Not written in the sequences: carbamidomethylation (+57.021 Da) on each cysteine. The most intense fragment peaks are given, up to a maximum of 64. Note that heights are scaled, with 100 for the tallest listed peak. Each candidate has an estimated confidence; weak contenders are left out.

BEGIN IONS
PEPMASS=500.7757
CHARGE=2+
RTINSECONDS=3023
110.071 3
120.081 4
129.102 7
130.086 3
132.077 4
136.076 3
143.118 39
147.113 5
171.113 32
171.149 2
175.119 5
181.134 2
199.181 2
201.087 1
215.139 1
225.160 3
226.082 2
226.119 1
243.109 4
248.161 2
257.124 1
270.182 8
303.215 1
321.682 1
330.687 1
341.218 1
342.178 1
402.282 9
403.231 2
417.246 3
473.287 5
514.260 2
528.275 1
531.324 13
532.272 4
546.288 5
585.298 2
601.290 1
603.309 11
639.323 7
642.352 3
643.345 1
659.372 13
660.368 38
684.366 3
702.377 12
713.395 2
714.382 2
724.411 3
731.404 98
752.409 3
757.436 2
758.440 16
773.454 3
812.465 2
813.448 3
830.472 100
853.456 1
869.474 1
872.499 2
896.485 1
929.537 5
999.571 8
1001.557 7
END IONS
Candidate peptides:
#1 NQVLELER (prob. 90%)
Mods: none
Error: +1.9 ppm
Share of listed intensity explained: 10%
Bonds covered: 5 of 7
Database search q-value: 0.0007
Assigned peaks: 175.119 [y1]; 226.082 [b2-17]; 243.109 [b2]; 342.178 [b3]; 417.246 [y3]; 528.275 [y4-18]; 546.288 [y4]; 642.352 [y5-17]; 659.372 [y5]; 758.440 [y6]; 869.474 [y7-17]

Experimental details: enzyme=trypsin. Instrument = Orbitrap Exploris 480.